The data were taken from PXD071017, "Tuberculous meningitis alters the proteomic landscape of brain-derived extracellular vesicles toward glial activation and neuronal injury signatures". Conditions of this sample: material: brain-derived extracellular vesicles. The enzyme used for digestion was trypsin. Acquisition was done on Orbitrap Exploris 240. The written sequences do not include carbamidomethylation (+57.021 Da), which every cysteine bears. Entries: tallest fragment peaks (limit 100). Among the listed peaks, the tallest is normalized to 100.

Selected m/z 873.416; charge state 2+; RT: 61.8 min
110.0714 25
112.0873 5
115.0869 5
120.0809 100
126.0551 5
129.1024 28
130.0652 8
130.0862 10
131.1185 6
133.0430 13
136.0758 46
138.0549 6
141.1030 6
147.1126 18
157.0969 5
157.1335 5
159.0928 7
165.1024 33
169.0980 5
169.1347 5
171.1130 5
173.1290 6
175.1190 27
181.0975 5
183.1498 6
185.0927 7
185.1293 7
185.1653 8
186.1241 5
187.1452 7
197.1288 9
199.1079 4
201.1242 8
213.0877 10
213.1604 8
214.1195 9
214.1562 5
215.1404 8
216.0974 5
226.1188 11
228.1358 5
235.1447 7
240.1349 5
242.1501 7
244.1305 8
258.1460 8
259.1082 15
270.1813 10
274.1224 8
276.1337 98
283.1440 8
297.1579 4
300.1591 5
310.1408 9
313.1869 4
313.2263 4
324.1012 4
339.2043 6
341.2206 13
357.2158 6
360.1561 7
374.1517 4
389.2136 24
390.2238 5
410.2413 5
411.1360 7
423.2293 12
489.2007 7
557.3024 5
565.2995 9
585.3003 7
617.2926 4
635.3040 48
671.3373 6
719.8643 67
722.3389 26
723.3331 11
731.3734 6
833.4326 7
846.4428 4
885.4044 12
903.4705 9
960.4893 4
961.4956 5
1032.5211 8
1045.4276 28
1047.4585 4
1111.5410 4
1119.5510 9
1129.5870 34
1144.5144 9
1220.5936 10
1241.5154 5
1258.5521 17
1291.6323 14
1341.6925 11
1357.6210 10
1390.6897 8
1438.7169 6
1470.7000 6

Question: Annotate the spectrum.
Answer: y1 +K at 147.1126; y3 +FE at 423.2293; y5 +PD at 635.3040; y6 +S at 722.3389; y7 +Y at 885.4044; y8 +C at 1045.4276; y9 +V at 1144.5144; y10 +N at 1258.5521; y11 +V at 1357.6210; b2 +FQ at 276.1337; b3 +L at 389.2136; b9 at 1111.5410; b12 +PDF at 1470.7000; y1-H2O at 129.1024; y1-NH3 at 130.0862; y2-H2O at 258.1460; y5-H2O at 617.2926; y10-NH3 at 1241.5154; b2-NH3 at 259.1082; b5-NH3 at 585.3003; int. SP-CO at 157.0969; int. SP at 185.0927; int. LV-CO at 185.1653; int. VN-CO at 186.1241; int. PD at 213.0877; int. LV at 213.1604; int. VN at 214.1195; int. QL-CO at 214.1562; int. QL at 242.1501; int. VNV at 313.1869; int. CY at 324.1012; int. QLV at 341.2206; int. PDF at 360.1561; int. NVC at 374.1517; int. CYS at 411.1360; int. PDFE at 489.2007; immonium F at 120.0809; immonium C(cam) at 133.0430; immonium Y at 136.0758

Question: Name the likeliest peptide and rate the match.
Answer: FQLVNVCYSPDFEK (prob. 0.99)

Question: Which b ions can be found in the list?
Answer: b2, b3, b9 and b12.

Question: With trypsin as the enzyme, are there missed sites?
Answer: No, none.

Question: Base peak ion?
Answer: m/z 120.0809, ion immonium F, the immonium ion of phenylalanine.

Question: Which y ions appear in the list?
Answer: y1, y3, y5, y6, y7, y8, y9, y10 and y11.